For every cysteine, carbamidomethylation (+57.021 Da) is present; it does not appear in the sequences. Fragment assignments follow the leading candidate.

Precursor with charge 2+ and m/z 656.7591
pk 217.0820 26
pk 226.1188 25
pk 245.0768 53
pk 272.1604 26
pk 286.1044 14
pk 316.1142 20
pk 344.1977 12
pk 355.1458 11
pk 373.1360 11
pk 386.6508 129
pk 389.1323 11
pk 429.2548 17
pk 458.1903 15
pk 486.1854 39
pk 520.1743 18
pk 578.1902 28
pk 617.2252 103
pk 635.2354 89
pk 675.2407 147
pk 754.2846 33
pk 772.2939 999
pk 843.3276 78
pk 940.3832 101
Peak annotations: y6 = 772.2939, y5 = 675.2407, y6++ = 386.6508, int(PPCMM) = 617.2252, y8 = 940.3832, y7 = 843.3276, b2 = 245.0768, int(PPCM) = 486.1854, y4 = 578.1902, a2 = 217.0820, int(AGP) = 226.1188, b3 = 316.1142, int(PCMM) = 520.1743, int(PCM) = 389.1323, int(PPC) = 355.1458, b4 = 373.1360
Rank 1: DEAGPAPPCMMH
Confidence: secure
Modifications: only the fixed ones | Monoisotopic mass: 1311.5046 Da | Protein: Tubulointerstitial nephritis antigen-like (TINAGL1, Q9GZM7) | Measured neutral mass: 1311.504 Da | Peptide ends: one end was not made by the enzyme | Order not fixed by the main ion series: D1-E2, C9-H12

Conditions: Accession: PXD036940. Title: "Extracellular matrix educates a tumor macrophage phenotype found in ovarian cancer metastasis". Derived from Homo sapiens. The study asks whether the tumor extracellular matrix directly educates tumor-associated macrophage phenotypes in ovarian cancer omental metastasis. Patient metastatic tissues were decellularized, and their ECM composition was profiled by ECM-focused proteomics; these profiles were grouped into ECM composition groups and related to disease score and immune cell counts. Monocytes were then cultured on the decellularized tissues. Sample conditions: clinical group: ovarian cancer metastasis; extract: ECM enrichment, urea solubilization, trypsin digest. The peptides result from digestion with trypsin. Instrument: Q Exactive.